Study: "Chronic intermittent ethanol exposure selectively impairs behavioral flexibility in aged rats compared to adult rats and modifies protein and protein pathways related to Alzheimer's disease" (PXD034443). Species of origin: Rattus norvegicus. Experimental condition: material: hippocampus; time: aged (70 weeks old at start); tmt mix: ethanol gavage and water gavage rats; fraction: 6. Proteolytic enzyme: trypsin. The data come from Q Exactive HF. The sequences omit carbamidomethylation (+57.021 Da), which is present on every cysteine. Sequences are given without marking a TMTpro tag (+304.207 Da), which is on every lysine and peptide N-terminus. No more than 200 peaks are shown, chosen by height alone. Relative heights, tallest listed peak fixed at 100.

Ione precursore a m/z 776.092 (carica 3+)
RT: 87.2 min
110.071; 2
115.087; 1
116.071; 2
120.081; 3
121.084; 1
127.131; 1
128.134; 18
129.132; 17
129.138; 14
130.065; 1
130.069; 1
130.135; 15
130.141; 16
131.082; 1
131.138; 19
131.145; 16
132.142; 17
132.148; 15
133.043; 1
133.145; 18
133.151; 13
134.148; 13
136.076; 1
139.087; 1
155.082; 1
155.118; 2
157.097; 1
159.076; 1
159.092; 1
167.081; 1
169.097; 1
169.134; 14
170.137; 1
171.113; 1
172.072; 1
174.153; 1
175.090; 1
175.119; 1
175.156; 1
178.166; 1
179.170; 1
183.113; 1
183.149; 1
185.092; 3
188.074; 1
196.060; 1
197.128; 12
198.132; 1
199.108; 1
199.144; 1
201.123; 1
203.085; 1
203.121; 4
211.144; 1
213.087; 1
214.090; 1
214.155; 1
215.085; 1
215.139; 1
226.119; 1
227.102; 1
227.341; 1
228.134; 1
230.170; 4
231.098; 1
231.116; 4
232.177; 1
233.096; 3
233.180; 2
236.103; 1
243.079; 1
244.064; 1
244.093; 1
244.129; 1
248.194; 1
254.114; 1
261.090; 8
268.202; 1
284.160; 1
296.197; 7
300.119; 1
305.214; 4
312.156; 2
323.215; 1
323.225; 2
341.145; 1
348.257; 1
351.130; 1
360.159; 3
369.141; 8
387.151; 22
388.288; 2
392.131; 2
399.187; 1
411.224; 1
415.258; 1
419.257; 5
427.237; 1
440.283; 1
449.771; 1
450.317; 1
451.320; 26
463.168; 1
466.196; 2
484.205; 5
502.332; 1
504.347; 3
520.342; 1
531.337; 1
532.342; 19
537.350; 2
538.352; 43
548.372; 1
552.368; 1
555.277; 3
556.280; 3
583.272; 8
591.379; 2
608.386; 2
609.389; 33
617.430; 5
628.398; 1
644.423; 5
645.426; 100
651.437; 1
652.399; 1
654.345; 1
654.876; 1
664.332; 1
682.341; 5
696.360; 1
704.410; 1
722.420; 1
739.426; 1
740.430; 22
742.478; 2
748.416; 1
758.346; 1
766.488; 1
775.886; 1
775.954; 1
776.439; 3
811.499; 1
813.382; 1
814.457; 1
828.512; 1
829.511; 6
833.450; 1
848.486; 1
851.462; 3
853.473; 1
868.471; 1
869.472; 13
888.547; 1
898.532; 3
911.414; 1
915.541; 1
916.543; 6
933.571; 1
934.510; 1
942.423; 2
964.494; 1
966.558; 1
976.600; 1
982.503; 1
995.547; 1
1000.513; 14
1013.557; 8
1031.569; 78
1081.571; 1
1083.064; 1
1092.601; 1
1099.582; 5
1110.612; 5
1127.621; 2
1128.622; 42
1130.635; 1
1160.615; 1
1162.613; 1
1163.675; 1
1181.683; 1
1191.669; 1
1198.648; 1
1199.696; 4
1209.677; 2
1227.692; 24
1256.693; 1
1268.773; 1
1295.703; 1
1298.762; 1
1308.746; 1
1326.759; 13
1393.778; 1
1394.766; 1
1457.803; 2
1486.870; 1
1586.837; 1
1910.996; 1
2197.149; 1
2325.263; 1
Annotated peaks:
451.32 → y1 +K
538.35 → y2 +S
609.39 → y3 +A
740.43 → y4 +M
869.47 → y5 +E
1000.51 → y6 +M
1099.58 → y7 +V
1198.65 → y8 +V
1295.70 → y9 +P
419.26 → b1 +N
532.34 → b2 +L
645.43 → b3 +L
742.48 → b4 +P
829.51 → b5 +S
916.54 → b6 +S
1031.57 → b7 +D
1128.62 → b8 +P
1227.69 → b9 +V
1326.76 → b10 +V
1457.80 → b11 +M
1586.84 → b12 +E
520.34 → y2-18
591.38 → y3-18
722.42 → y4-18
851.46 → y5-18
982.50 → y6-18
1081.57 → y7-18
628.40 → b3-17
811.50 → b5-18
898.53 → b6-18
1013.56 → b7-18
1110.61 → b8-18
1209.68 → b9-18
1308.75 → b10-18
504.35 → a2
617.43 → a3
888.55 → a6
1199.70 → a9
1298.76 → a10
131.08 → internal AS-28
157.10 → internal PS-28
159.08 → internal AS
167.08 → internal PS-18
169.13 → internal PV-28
175.09 → internal MA-28
183.15 → internal LP-28
185.09 → internal PS
197.13 → internal PV
199.14 → internal VV
203.09 → internal MA
203.12 → internal VM-28
211.14 → internal LP
213.09 → internal DP
231.12 → internal VM
233.10 → internal ME-28
243.08 → internal ME-18
261.09 → internal ME
296.20 → internal PVV
300.12 → internal SDP
312.16 → internal DPV
360.16 → internal VME
387.15 → internal PSSD
392.13 → internal MEM
399.19 → internal SDPV
411.22 → internal DPVV
427.24 → internal PVVM
463.17 → internal MEMA
484.21 → internal PSSDP
556.28 → internal PVVME
583.27 → internal PSSDPV
305.21 → whole tag
127.13 → reporter
128.13 → reporter
129.13 → reporter
129.14 → reporter
130.14 → reporter
130.14 → reporter
131.14 → reporter
131.15 → reporter
132.14 → reporter
132.15 → reporter
133.15 → reporter
133.15 → reporter
134.15 → reporter
170.14 → internal PV-28 iso1
198.13 → internal PV iso1
214.09 → internal DP iso1
Assignment: NLLPSSDPVVMEMASK 99%
Mods: only the fixed ones; Calculated mass: 2325.2569 Da; Cleavages seen: 15 of 15; Protein: Serine/threonine-protein kinase mTOR (Mtor, P42346); Observed mass: 2325.254 Da